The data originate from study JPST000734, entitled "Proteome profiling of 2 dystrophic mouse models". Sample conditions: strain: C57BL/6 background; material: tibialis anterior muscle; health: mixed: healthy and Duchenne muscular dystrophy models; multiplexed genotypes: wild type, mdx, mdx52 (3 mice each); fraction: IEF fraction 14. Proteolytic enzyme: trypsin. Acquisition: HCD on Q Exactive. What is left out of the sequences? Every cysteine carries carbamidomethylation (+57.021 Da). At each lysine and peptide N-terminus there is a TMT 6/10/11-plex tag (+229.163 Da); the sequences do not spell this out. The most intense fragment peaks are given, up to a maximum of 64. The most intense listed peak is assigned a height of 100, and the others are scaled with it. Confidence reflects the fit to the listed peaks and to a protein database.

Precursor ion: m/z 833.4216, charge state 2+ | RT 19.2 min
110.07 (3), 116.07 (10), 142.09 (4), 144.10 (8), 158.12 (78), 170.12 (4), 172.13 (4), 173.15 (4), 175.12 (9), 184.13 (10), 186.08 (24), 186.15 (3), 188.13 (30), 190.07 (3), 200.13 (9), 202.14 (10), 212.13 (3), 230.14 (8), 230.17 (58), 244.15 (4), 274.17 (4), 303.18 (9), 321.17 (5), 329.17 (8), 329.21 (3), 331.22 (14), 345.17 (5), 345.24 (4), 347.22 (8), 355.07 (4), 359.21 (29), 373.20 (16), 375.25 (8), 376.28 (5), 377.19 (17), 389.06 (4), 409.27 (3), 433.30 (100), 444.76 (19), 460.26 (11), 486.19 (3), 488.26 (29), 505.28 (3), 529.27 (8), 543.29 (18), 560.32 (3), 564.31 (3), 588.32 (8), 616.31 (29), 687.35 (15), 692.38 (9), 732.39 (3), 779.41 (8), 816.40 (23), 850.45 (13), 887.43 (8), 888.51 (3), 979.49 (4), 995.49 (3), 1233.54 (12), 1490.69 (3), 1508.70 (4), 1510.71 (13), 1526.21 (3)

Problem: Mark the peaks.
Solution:
y1 376.28
y2 433.30
y5 692.38
y6 779.41
y7 850.45
y8 979.49
b1 359.21
b2 488.26
b3 616.31
b4 687.35
b5 816.40
b6 887.43
b10 1233.54
a1 331.22
a2 460.26
a3 588.32
whole tag 230.17

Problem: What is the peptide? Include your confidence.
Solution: EEQAEASGSDGK
Confidence in the match: 99%

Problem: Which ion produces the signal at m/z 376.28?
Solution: m/z 376.28: y1, the last residue (K), charge 1+.

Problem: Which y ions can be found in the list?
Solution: y1, y2, y5, y6, y7 and y8.